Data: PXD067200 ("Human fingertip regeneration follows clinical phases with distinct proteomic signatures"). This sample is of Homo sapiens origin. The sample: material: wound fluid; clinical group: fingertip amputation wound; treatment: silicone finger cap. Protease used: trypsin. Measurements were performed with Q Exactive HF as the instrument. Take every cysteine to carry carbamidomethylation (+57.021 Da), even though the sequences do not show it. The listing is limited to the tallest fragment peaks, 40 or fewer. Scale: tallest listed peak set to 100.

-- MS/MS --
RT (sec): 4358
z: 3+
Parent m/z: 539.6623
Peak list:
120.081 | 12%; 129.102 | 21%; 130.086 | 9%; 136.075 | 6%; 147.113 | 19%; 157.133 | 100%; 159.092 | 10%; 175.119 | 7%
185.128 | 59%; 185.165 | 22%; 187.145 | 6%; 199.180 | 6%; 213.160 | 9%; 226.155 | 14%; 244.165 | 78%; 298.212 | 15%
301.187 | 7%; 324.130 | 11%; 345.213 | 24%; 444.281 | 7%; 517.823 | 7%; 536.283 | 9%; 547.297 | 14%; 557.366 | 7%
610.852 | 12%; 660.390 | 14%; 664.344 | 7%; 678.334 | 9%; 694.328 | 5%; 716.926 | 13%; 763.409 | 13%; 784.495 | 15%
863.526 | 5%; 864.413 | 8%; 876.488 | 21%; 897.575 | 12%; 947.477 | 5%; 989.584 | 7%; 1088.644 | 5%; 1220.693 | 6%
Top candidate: ALLVGEHLNIIVTPK
Probability: 0.99
Formula: C75H129N19O20
Monoisotopic mass: 1615.9661 Da
Backbone bonds with an ion: 11 of 14
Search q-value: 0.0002
Precursor neutral mass: 1615.965 Da
Residues the ladder does not order: A1-L2, G5-E6, N9-I10
Ion assignments:
m/z 157.133: a2
m/z 244.165: y2
m/z 185.128: b2
m/z 345.213: y3
m/z 185.165: LV-28 internal
m/z 129.102: y1-18
m/z 147.113: y1
m/z 784.495: y7
m/z 298.212: b3
m/z 226.155: y2-18
m/z 660.390: y12^2
m/z 716.926: y13^2
m/z 610.852: y11^2
m/z 897.575: y8
m/z 324.130: GEH internal
m/z 130.086: y1-17
m/z 213.160: LV internal
m/z 557.366: y5
m/z 444.281: y4
m/z 517.823: y9^2
m/z 1220.693: y11